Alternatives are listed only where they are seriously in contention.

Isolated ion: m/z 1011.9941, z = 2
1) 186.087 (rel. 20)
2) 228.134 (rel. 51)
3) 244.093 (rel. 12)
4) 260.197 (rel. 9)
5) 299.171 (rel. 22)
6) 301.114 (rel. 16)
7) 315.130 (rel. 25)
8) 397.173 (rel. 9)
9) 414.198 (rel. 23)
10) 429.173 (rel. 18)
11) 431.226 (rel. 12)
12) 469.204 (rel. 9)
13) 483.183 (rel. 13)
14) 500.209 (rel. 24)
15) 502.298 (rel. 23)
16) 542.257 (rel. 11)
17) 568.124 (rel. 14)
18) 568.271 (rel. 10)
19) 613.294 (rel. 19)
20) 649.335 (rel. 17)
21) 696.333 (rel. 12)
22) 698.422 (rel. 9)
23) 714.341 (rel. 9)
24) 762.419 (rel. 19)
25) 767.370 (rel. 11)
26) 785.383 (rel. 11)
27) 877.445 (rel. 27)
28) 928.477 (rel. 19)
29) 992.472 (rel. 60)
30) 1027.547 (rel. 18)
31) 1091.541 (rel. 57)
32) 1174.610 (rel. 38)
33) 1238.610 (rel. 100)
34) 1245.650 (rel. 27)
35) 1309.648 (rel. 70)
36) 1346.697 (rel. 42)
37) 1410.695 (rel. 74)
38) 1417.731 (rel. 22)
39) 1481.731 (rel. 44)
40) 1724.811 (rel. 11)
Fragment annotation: 260.197 is y2; 502.298 is y4; 649.335 is y5; 762.419 is y6; 877.445 is y7; 992.472 is y8; 1091.541 is y9; 1238.610 is y10; 1309.648 is y11; 1410.695 is y12; 1481.731 is y13; 1724.811 is y15; 228.134 is b2; 299.171 is b3; 414.198 is b4; 542.257 is b5; 613.294 is b6; 714.341 is b7; 785.383 is b8; 698.422 is y6-CH4SO; 928.477 is y8-CH4SO; 1027.547 is y9-CH4SO; 1174.610 is y10-CH4SO; 1245.650 is y11-CH4SO; 1346.697 is y12-CH4SO; 1417.731 is y13-CH4SO; 397.173 is b4-NH3; 696.333 is b7-H2O; 767.370 is b8-H2O; 186.087 is int NA; 244.093 is int DQ; 301.114 is int NAD; 315.130 is int ADQ; 429.173 is int NADQ
Top candidate: INADQATAFVDDLM[Oxidation]NQIK, 99%
Calculated mass: 2021.9728 Da
Mass error: +0.4 ppm
Explained intensity: 92%
Backbone bonds with an ion: 14 of 17
Residues whose order the peaks leave open: I1-N2, N15-Q16, I17-K18

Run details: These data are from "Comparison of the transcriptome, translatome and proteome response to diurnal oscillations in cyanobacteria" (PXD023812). Sample origin: Synechocystis sp. PCC 6803 substr. GT-I. Enzyme: trypsin. Which instrument and fragmentation? Q Exactive HF and HCD.